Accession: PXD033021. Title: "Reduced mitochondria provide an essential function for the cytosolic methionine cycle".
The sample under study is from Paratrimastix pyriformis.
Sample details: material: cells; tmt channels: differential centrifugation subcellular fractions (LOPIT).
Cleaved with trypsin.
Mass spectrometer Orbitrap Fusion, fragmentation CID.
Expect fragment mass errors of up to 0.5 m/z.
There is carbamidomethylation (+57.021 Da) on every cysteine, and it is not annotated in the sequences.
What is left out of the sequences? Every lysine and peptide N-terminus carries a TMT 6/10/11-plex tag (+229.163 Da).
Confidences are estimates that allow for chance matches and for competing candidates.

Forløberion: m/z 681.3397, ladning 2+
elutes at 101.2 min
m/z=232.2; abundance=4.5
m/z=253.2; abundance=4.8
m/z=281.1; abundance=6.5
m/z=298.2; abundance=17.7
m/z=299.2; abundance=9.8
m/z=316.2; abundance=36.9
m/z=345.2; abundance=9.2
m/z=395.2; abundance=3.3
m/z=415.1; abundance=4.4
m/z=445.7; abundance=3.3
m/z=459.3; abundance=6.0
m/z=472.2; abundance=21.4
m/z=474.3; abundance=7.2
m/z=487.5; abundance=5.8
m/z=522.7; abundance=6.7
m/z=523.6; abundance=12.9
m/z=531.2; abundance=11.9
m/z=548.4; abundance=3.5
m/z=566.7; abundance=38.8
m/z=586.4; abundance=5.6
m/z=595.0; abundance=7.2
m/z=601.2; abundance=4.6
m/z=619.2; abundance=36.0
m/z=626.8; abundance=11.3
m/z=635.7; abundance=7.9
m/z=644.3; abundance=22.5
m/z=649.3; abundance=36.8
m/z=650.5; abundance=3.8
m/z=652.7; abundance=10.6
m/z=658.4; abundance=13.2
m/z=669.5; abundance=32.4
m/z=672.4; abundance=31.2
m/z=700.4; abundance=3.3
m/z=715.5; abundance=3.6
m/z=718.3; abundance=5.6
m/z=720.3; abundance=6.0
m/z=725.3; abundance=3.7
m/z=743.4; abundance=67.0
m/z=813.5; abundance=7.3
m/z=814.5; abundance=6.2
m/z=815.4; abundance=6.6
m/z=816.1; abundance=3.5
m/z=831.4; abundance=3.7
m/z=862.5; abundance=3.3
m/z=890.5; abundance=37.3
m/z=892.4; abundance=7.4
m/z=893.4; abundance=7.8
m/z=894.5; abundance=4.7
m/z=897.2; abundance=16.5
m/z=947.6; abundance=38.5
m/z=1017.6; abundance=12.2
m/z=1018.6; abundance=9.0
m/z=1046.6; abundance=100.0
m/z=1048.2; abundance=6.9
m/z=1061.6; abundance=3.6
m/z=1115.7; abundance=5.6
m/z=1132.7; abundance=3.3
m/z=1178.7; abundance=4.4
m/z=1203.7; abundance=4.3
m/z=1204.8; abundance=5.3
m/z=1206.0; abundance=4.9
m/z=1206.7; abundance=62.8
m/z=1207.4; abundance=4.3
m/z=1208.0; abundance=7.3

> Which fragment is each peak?
- 316.2: y2
- 415.1: y3
- 472.2: y4
- 619.2: y5
- 718.3: y6
- 831.4: y7
- 1017.6: y9
- 345.2: b1
- 531.2: b3
- 644.3: b4
- 743.4: b5
- 890.5: b6
- 947.6: b7
- 1046.6: b8
- 1206.7: b9
- 298.2: y2-H2O
- 715.5: a5
- 862.5: a6
- 1178.7: a9
- 672.4: p-H2O++
- 1018.6: y9 isotope

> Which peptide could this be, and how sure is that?
DGELVFGVCH
P(correct): 99%

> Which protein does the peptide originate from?
Small subunit ribosomal protein S14e (PAPYR_1246, A0ABQ9YMN4), residues 32 to 41.